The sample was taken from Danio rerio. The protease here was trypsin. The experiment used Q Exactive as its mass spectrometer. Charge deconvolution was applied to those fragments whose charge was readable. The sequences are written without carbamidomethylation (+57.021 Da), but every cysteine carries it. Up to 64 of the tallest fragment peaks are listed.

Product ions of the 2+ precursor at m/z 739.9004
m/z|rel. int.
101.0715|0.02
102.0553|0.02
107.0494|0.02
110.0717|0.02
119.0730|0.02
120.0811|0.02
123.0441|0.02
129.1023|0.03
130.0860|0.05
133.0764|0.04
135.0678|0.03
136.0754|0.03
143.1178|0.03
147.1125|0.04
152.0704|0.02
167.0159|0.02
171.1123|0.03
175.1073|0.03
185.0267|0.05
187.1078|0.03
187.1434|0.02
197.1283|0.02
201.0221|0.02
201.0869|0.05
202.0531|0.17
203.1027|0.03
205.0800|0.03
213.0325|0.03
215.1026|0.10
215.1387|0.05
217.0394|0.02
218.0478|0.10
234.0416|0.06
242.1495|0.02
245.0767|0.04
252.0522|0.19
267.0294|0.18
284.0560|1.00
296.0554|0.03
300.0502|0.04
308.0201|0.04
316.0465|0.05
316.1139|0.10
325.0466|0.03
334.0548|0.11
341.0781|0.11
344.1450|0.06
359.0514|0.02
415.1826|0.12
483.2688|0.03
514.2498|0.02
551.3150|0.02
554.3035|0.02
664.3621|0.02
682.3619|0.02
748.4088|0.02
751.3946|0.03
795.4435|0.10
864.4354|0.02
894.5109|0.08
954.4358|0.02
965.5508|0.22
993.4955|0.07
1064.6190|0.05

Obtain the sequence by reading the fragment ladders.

The precursor ion (m/z 739.9004, charge 2+) has a neutral mass of 1477.786 Da.

y series | from C-terminus | start H2O + H+ (19.018):
y1 147.1125: +128.0947 = K
y 483.2688: +336.1563 = a gap (residues unknown)
y 554.3035: +71.0347 = A
y 682.3619: +128.0584 = Q
y 795.4435: +113.0816 = L/I
y 894.5109: +99.0674 = V
y 965.5508: +71.0399 = A
y 1064.6190: +99.0682 = V
Delta (MH+ - last y): 414.17 = a gap (residues unknown)

b series, reading in from the N-terminus, initial value a proton (1.007):
b2 215.1026: +214.0953 = a gap consistent with D + V
b3 344.1450: +129.0424 = E
b4 415.1826: +71.0376 = A
b5 514.2498: +99.0672 = V

These steps get as far as [214.0953 Da]EAVAVLQA[336.1563 Da]K, leaving the gaps open. L is written for L/I.

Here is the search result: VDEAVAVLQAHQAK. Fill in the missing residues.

214.0953: VD, 214.095 by calculation
336.1563: HQA, 336.155 by calculation
Whole peptide: calculated 1477.789 Da, measured 1477.786.

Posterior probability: 0.99
Peak labels:
| m/z | ion |
|---|---|
| 147.1125 | y1 +K |
| 483.2688 | y4 +HQA |
| 554.3035 | y5 +A |
| 682.3619 | y6 +Q |
| 795.4435 | y7 +L |
| 894.5109 | y8 +V |
| 965.5508 | y9 +A |
| 1064.6190 | y10 +V |
| 215.1026 | b2 +VD |
| 344.1450 | b3 +E |
| 415.1826 | b4 +A |
| 514.2498 | b5 +V |
| 129.1023 | y1-H2O |
| 130.0860 | y1-NH3 |
| 187.1078 | a2 |
| 242.1495 | internal-AVA |
| 316.1139 | internal-DEA |
| 101.0715 | imm. Q |
| 102.0553 | imm. E |
| 110.0717 | imm. H |